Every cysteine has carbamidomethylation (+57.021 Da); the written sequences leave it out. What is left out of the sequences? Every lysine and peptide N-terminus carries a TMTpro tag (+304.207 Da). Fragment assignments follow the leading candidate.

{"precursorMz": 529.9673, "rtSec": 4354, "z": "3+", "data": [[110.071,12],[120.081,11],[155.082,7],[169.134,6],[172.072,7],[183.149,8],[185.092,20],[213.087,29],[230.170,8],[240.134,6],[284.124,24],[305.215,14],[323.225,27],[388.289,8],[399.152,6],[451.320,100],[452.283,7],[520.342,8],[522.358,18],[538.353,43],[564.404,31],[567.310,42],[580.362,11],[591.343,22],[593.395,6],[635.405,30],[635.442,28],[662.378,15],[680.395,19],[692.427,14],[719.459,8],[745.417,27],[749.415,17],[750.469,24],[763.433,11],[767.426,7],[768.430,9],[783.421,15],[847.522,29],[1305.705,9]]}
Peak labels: 451.32 is y1, 538.35 is y2, 567.31 is b2, 635.41 is y3, 284.12 is EGP internal, 185.09 is PS internal, 680.40 is b3, 749.42 is b4-H2O, 662.38 is b3-H2O, 305.22 is tag ion, 692.43 is y4, 120.08 is immonium F, 520.34 is y2-H2O, 155.08 is GP internal, 452.28 is b1, 767.43 is b4
Possible identities:
1. FDLSEGPSK (99%)
PTMs: only the fixed ones; Elemental formula: C59[13C]14H116N12[15N]4O22; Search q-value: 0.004; Order not fixed by the main ion series: none

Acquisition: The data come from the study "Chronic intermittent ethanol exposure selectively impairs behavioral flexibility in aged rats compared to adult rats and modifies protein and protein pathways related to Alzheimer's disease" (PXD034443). Species of origin: Rattus norvegicus. Digestion: trypsin. What were the spectra measured on? Q Exactive HF.